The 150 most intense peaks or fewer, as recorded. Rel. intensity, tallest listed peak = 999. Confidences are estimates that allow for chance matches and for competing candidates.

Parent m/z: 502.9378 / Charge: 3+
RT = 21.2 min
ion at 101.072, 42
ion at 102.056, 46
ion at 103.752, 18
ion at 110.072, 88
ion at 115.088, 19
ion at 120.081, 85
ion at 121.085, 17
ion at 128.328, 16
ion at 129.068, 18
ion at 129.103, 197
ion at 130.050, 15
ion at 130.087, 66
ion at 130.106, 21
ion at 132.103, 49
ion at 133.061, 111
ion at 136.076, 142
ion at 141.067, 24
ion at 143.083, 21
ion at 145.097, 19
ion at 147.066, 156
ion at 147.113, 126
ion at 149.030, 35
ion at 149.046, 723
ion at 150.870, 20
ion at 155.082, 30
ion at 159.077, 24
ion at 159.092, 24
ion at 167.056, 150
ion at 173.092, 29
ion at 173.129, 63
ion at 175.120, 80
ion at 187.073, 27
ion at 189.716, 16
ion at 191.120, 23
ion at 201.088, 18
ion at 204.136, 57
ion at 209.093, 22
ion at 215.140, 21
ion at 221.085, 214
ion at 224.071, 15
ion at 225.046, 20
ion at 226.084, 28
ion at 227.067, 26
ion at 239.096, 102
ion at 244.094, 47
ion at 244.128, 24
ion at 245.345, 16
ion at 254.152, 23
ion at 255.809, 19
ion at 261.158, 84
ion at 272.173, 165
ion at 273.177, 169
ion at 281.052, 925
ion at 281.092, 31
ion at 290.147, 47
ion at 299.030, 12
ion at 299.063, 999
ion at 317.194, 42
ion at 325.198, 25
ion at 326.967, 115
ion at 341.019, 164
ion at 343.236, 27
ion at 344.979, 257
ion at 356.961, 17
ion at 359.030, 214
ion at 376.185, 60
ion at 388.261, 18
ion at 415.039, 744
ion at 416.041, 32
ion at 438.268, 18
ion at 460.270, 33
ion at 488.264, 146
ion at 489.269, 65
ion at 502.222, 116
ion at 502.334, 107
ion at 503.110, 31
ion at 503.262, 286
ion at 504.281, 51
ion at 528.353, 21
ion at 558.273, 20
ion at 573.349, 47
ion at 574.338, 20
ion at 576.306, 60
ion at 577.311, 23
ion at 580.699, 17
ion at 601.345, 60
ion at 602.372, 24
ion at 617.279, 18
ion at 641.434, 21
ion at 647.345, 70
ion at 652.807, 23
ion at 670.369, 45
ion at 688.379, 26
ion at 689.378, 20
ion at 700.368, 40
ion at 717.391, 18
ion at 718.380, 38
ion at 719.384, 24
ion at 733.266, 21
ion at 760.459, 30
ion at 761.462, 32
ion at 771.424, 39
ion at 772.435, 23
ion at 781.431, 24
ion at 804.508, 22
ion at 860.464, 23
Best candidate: RPAYISTAASIDNK
Estimated probability: 90%
Intensity explained: 17%
Bond coverage: 10 of 13
Order taken from the database: R1-A3, S10-I11
Annotated peaks:
y1 147.113
y2 261.158
y3 376.185
y5 576.306
y6 647.345
y7 718.380
b3 325.198
b4 488.264
b5 601.345
b6 688.379
b8 860.464
y1-H2O 129.103
y1-NH3 130.087
y2-NH3 244.128
y7-H2O 700.368
b6-H2O 670.369
b7-H2O 771.424
a4 460.270
a5 573.349
immonium Y 136.076
y1-H2O M+1 130.106
b4 M+1 489.269
y5 M+1 577.311
b6 M+1 689.378
y7 M+1 719.384

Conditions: Taxon: Saccharomyces cerevisiae. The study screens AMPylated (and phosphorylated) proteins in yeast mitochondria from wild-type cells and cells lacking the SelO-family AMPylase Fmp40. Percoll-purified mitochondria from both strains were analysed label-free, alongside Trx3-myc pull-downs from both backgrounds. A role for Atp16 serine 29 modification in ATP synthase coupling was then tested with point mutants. The digestion used trypsin. Acquired with HCD fragmentation.